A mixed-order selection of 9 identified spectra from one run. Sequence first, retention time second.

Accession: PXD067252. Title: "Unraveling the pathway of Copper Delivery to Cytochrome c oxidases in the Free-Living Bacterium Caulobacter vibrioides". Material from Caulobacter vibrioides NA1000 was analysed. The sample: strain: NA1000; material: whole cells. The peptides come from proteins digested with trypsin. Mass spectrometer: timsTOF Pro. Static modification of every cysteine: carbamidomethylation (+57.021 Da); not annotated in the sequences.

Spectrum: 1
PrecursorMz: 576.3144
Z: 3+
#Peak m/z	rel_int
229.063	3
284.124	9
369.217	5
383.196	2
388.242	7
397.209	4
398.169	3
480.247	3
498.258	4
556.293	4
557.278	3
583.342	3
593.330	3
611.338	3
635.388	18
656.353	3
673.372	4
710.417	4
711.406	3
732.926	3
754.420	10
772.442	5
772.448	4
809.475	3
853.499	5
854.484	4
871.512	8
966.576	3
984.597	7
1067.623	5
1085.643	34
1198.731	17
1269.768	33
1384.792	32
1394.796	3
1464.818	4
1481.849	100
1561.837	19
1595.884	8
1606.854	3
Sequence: MNPDAITLVVVADGRR
Certainty: confident
Marked peaks: y14 = 1481.849, y10 = 1085.643, y12 = 1269.768, y13 = 1384.792, y12(2+) = 635.388, y11 = 1198.731, internal-PDA = 284.124, y8 = 871.512, y15 = 1595.884, y3 = 388.242, y9 = 984.597, y10-H2O = 1067.623, y8-H2O = 853.499, y7 = 772.442, internal-PDAI = 397.209, y14-NH3 = 1464.818, y6 = 673.372, y5-H2O = 556.293, internal-PDAIT = 498.258, y8-NH3 = 854.484, y6-NH3 = 656.353, internal-PDAITL = 611.338, y9-H2O = 966.576, y5-NH3 = 557.278, internal-NPDA = 398.169, b2-NH3 = 229.063
RT: 38.6 min

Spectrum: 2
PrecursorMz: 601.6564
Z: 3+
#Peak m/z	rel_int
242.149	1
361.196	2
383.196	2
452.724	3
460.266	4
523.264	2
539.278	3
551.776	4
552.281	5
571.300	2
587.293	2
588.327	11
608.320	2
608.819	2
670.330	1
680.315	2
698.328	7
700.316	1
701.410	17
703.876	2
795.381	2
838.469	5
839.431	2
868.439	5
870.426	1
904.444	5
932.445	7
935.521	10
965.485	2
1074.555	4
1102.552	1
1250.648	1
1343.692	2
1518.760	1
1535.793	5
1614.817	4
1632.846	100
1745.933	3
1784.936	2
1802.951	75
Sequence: GLPERPMSPHLQVWR
Certainty: confident
Marked peaks: y13 = 1632.846, parent = 1802.951, y5 = 701.410, y4 = 588.327, y7 = 935.521, internal-PERPMS = 698.328, y6 = 838.469, y12 = 1535.793, b10(2+) M+1 = 552.281, b8 = 868.439, a10 = 1074.555, y13-H2O = 1614.817, b10(2+) = 551.776, y3 = 460.266, y14 = 1745.933, y2 = 361.196, b11(2+) M+1 = 608.819, b9 = 965.485, b12 = 1343.692, b11(2+) = 608.320, y11(2+) = 703.876, y4-NH3 = 571.300, internal-LQ = 242.149, y10 = 1250.648, y12-NH3 = 1518.760, b10 = 1102.552
RT: 33.4 min

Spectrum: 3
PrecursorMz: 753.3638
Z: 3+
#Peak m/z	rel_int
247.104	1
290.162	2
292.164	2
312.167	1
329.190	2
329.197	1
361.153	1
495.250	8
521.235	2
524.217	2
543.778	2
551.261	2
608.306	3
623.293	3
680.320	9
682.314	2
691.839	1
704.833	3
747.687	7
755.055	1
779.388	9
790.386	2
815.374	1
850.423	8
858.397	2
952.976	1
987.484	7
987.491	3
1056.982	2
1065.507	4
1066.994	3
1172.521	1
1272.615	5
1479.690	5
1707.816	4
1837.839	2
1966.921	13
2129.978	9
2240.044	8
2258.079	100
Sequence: KYGAMTYLDEVHAVGMYGPR
Certainty: confident
Marked peaks: parent = 2258.079, y18 = 1966.921, y19 = 2129.978, y6 = 680.320, y7 = 779.388, y8 = 850.423, y9 = 987.484, parent-NH3(3+) = 747.687, b13 = 1479.690, y19(2+) = 1065.507, y15 = 1707.816, y11(2+) = 608.306, y5 = 623.293, b12(2+) = 704.833, y3 = 329.190, y19-NH3(2+) = 1056.982, b2 = 292.164, b5 = 551.261, y10(2+) = 543.778, b10 = 1172.521, b7 = 815.374, y3-NH3 = 312.167, internal-GAMT = 361.153
RT: 37.3 min

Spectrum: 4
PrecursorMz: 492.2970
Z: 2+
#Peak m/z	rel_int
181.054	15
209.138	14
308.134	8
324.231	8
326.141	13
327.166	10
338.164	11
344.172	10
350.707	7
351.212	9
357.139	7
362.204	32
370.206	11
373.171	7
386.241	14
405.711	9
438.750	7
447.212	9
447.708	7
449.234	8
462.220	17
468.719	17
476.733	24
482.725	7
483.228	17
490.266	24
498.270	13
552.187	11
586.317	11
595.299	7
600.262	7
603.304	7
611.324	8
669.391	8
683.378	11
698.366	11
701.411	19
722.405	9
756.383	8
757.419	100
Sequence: LIGPLQTNK
Certainty: confident
Marked peaks: y7 = 757.419, y3 = 362.204, y4 = 490.266, y5-NH3 = 586.317, y7-H2O(2+) = 370.206, y6-NH3 = 683.378, y6(2+) = 350.707
RT: 28.5 min

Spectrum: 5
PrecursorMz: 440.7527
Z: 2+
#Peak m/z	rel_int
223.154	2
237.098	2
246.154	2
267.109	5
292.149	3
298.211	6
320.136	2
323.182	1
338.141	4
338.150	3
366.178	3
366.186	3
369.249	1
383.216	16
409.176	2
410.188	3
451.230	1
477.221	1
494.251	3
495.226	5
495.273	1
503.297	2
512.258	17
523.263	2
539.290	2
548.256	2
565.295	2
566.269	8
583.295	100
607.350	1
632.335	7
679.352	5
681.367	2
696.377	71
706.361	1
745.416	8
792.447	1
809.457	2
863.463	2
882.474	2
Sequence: ALIAEHAR
Certainty: confident
Marked peaks: y5 = 583.295, y6 = 696.377, y4 = 512.258, y3 = 383.216, y5-NH3 = 566.269, b3 = 298.211, y6-NH3 = 679.352, internal-EH = 267.109, y4-NH3 = 495.226, y3-NH3 = 366.186, y4-H2O = 494.251, y5(2+) = 292.149, y2 = 246.154, y7 = 809.457, b4 = 369.249, y7-NH3 = 792.447, internal-IAEH = 451.230
RT: 16.2 min

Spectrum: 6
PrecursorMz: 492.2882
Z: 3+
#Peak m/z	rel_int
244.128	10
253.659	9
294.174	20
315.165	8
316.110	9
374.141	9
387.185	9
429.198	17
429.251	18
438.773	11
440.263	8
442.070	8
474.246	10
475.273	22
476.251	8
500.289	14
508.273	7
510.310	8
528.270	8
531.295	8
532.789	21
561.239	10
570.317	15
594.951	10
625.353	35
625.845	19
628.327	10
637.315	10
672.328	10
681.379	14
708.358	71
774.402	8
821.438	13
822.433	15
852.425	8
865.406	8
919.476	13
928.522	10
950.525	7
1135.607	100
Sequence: LIIADKLAEDVFK
Certainty: confident
Marked peaks: y10 = 1135.607, y6 = 708.358, y8(2+) = 475.273, y9(2+) = 532.789, internal-LAED = 429.198, y12(2+) = 681.379, y7 = 821.438, internal-DK = 244.128, y5 = 637.315, internal-ADK = 315.165, y4 = 508.273
RT: 41.1 min

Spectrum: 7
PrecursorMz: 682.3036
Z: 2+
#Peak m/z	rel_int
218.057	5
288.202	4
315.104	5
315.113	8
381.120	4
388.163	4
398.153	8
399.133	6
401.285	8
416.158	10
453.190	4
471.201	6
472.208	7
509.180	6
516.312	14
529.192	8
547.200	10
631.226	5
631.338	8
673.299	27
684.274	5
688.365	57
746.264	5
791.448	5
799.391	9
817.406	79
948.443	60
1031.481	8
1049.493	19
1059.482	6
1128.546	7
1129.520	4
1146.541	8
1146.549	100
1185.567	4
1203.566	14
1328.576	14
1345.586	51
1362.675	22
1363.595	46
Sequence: CGPTMEGDDLLR
Certainty: confident
Marked peaks: y10 = 1146.549, y7 = 817.406, y8 = 948.443, y6 = 688.365, parent = 1363.595, parent-H2O(2+) = 673.299, y9 = 1049.493, y4 = 516.312, y11 = 1203.566, b5 = 547.200, b4 = 416.158, y7-H2O = 799.391, b5-H2O = 529.192, y3 = 401.285, b3 = 315.113, b4-H2O = 398.153, y5 = 631.338, y9-H2O = 1031.481, y10-H2O = 1128.546, b2 = 218.057, a4 = 388.163, y2 = 288.202, y11-H2O = 1185.567, y10-NH3 = 1129.520
RT: 32.7 min

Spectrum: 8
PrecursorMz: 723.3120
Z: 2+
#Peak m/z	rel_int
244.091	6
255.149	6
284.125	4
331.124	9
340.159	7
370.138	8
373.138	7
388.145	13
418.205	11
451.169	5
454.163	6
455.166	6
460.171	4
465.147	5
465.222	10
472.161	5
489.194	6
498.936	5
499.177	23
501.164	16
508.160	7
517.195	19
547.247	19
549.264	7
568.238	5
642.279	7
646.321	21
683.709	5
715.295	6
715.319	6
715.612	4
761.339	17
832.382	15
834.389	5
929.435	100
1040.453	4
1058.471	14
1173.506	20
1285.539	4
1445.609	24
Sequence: GSQDEPADVEENR
Certainty: confident
Marked peaks: y8 = 929.435, parent = 1445.609, b5-H2O = 499.177, y5 = 646.321, y10 = 1173.506, b5 = 517.195, y4 = 547.247, y6 = 761.339, y7 = 832.382, y9 = 1058.471, b4 = 388.145, y3 = 418.205, y8(2+) = 465.222, internal-SQD = 331.124, b4-H2O = 370.138, internal-QDE = 373.138, y11-H2O(2+) = 642.279, a5 = 489.194, internal-QD = 244.091, internal-PAD = 284.125, y9-H2O = 1040.453, internal-SQDE = 460.171
RT: 16.8 min

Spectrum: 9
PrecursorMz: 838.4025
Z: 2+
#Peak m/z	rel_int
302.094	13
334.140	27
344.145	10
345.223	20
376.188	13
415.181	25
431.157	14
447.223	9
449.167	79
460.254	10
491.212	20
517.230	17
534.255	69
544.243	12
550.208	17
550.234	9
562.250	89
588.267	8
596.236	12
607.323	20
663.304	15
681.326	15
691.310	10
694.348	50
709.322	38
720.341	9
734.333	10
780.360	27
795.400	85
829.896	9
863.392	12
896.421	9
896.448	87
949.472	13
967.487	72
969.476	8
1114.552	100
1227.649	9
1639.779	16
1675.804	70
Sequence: FADDLFATTSFDLGR
Certainty: confident
Marked peaks: y10 = 1114.552, b5 = 562.250, y8 = 896.448, y7 = 795.400, b4 = 449.167, y9 = 967.487, parent = 1675.804, a5 = 534.255, y6 = 694.348, b6 = 709.322, b7 = 780.360, b3 = 334.140, internal-ADDL = 415.181, internal-DDLF = 491.212, y3 = 345.223, y5 = 607.323, a6 = 681.326, b4-H2O = 431.157, internal-DLF = 376.188, y9-H2O = 949.472, b5-H2O = 544.243, b8-H2O = 863.392, y4 = 460.254, b6-H2O = 691.310, internal-DDL = 344.145, y11 = 1227.649, internal-DLFA = 447.223, parent-NH3(2+) = 829.896, y13-H2O(2+) = 720.341
RT: 44.6 min